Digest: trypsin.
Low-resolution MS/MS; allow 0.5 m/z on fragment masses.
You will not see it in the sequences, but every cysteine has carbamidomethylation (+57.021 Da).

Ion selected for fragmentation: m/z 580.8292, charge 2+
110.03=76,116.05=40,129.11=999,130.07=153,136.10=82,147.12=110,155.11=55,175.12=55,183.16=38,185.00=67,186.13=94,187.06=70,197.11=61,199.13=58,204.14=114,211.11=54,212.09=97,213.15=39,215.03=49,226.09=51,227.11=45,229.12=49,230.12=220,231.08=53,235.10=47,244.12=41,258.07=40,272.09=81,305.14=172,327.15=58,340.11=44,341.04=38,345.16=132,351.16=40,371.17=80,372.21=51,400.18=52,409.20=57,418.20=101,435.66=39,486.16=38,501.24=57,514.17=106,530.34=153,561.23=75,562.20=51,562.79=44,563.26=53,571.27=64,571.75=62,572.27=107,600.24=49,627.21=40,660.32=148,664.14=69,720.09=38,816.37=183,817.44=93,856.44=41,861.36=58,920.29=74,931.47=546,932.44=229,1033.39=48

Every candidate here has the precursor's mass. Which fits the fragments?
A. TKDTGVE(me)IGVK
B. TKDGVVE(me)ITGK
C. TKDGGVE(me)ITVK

Which one? B, TKDGVVE(me)ITGK. Matching the b and y ions to the spectrum gives 7 for A, 16 for B and 8 for C.

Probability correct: 90%
Matched peaks: y(1)-18 (129.11); y(1) (147.12); y(2)-18 (186.13); y(2) (204.14); b(2)-18 (212.09); b(2) (230.12); y(5)-18^2+ (272.09); y(3) (305.14); b(3)-18 (327.15); b(3) (345.16); y(7)-18^2+ (371.17); y(4) (418.20); b(5) (501.24); y(10)^2+ (530.34); y(5) (561.23); prec-18^2+ (571.75); b(6) (600.24); y(6) (660.32); y(8) (816.37); y(8) 13C (817.44); b(8) (856.44); y(9) (931.47); y(9) 13C (932.44)